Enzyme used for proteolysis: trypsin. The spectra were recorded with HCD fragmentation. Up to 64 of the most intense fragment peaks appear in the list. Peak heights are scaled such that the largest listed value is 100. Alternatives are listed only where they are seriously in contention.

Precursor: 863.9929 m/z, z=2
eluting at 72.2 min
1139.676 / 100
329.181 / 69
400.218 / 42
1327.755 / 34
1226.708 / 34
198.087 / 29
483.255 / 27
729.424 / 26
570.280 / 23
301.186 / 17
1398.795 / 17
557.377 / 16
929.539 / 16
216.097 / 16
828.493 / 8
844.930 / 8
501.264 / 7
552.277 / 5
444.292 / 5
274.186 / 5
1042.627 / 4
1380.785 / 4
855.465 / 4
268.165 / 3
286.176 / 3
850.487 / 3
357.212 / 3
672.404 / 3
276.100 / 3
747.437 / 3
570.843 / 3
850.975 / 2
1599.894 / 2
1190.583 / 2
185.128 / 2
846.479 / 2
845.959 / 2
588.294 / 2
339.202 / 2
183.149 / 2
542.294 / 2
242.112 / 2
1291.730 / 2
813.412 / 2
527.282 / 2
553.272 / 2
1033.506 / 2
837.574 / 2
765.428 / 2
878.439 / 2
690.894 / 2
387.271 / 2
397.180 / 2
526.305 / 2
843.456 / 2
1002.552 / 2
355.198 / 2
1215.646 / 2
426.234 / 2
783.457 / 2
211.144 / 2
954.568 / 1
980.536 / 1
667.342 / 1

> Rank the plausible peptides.
[Carbamyl]-TALATSPITVGDLGIVR
Match confidence: very likely

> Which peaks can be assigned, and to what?
y11 1139.676, b3 329.181, b4 400.218, y13 1327.755, y12 1226.708, b2-H2O 198.087, b5-H2O 483.255, y7 729.424, a3 301.186, y14 1398.795, y5 557.377, y9 929.539, b2 216.097, y8 828.493, b5 501.264, y4 444.292, y2 274.186, y10 1042.627, y14-H2O 1380.785, internal-LAT-H2O 268.165, internal-LAT 286.176, internal-ALAT 357.212, y6 672.404, y15-H2O^2 747.437, internal-AL 185.128, b6 588.294, internal-PI-CO 183.149, y14-H2O^2 690.894, y3 387.271, internal-PI 211.144, b10-H2O 980.536, b7-H2O 667.342

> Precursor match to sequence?
Theory gives m/z 863.9885; the error is then +5.1 ppm.

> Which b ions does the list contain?
b2, b3, b4, b5 and b6.

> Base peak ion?
mz=1139.676; ion=y11; description=the last 11 residues (PITVGDLGIVR), charge 1+

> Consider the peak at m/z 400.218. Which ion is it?
Ion: b4. m/z: 400.218. Corresponds to the first 4 residues (TALA), charge 1+.